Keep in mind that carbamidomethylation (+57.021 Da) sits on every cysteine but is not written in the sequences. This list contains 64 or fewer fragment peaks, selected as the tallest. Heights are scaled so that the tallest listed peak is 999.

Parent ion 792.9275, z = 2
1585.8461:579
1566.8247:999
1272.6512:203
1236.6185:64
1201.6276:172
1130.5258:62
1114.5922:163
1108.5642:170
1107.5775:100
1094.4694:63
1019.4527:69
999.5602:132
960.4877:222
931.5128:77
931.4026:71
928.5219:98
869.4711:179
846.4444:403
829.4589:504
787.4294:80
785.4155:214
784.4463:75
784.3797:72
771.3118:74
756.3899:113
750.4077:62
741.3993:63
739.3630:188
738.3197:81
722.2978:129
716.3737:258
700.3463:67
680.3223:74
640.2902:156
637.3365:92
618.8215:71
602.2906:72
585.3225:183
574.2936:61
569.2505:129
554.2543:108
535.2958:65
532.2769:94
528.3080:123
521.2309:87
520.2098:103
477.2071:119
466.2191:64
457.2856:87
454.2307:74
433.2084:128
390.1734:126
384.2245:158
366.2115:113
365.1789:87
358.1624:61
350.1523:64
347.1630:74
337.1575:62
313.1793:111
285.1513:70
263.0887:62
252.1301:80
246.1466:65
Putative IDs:
1. QALASDAVLMGAVGGPK (confidence 50%)
2. QAIASDAVLMGAVGGPK (confidence 50%)
Observed mass: 1583.840 Da
Fragment assignments (best match):
1585.8461:579 [unknown]
1566.8247:999 [unknown]
1272.6512:203 [y(14)]
1236.6185:64 [unknown]
1201.6276:172 [y(13)]
1130.5258:62 [unknown]
1114.5922:163 [y(12)]
1108.5642:170 [unknown]
1107.5775:100 [unknown]
1094.4694:63 [unknown]
1019.4527:69 [unknown]
999.5602:132 [y(11)]
960.4877:222 [unknown]
931.5128:77 [unknown]
931.4026:71 [unknown]
928.5219:98 [y(10)]
869.4711:179 [b(9)]
846.4444:403 [unknown]
829.4589:504 [y(9)]
787.4294:80 [unknown]
785.4155:214 [unknown]
784.4463:75 [unknown]
784.3797:72 [unknown]
771.3118:74 [unknown]
756.3899:113 [b(8)]
750.4077:62 [unknown]
741.3993:63 [unknown]
739.3630:188 [b(8)-NH3]
738.3197:81 [unknown]
722.2978:129 [unknown]
716.3737:258 [y(8)]
700.3463:67 [unknown]
680.3223:74 [unknown]
640.2902:156 [b(7)-NH3]
637.3365:92 [unknown]
618.8215:71 [unknown]
602.2906:72 [unknown]
585.3225:183 [unknown]
574.2936:61 [unknown]
569.2505:129 [b(6)-NH3]
554.2543:108 [unknown]
535.2958:65 [unknown]
532.2769:94 [unknown]
528.3080:123 [y(6)]
521.2309:87 [unknown]
520.2098:103 [unknown]
477.2071:119 [unknown]
466.2191:64 [unknown]
457.2856:87 [y(5)]
454.2307:74 [b(5)-NH3]
433.2084:128 [unknown]
390.1734:126 [unknown]
384.2245:158 [b(4)]
366.2115:113 [b(4)-H2O]
365.1789:87 [unknown]
358.1624:61 [unknown]
350.1523:64 [unknown]
347.1630:74 [unknown]
337.1575:62 [unknown]
313.1793:111 [unknown]
285.1513:70 [unknown]
263.0887:62 [unknown]
252.1301:80 [unknown]
246.1466:65 [unknown]

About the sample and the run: The biological material was derived from Caulobacter vibrioides NA1000. Sample details: strain: NA1000; medium: PYE. Digestion was done with trypsin. What were the spectra measured on? timsTOF Pro.